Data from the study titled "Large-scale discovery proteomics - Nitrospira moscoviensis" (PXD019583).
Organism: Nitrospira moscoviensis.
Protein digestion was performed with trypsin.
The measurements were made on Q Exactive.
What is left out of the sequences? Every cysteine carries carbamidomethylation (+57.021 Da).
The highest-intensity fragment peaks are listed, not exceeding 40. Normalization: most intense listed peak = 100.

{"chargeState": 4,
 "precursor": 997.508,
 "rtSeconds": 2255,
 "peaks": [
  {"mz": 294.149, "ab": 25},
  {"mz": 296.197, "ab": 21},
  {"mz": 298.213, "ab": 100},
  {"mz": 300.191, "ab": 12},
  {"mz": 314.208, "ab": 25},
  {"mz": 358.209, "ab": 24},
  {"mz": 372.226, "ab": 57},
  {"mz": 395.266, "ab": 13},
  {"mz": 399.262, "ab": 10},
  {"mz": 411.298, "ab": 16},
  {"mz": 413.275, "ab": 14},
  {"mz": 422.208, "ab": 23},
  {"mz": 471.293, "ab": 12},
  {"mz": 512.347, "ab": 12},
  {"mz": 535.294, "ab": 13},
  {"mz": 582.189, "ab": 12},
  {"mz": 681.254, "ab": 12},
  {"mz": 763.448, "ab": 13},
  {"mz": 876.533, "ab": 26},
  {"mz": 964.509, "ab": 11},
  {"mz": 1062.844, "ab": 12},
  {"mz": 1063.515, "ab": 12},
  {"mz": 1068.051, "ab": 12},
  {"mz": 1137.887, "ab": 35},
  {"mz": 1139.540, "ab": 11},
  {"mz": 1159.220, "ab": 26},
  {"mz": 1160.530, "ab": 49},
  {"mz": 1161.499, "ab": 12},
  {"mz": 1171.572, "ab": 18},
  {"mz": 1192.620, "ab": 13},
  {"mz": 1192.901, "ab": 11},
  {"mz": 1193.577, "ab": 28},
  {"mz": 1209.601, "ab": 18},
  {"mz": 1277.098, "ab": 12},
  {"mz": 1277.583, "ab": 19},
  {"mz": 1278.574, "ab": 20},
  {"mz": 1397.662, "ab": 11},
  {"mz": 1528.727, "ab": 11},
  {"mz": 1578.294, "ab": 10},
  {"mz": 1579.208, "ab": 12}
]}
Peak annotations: 294.15 -> y_2+ +M(ox)K; 422.21 -> y_4+ +GA; 535.29 -> y_5+ +L; 1159.22 -> y_30+++; 1192.90 -> y_31+++ +T; 298.21 -> b_3+ +VVV; 411.30 -> b_4+ +I; 512.35 -> b_5+ +T; 358.21 -> y_4-CH4SO+; 471.29 -> y_5-CH4SO+; 296.20 -> internal VIT-H2O; 314.21 -> internal VIT; 413.28 -> internal VVIT
First choice: VVVITPEYNPTAYRADYWMPLRPESDGALFLGAM(ox)K, probability 60%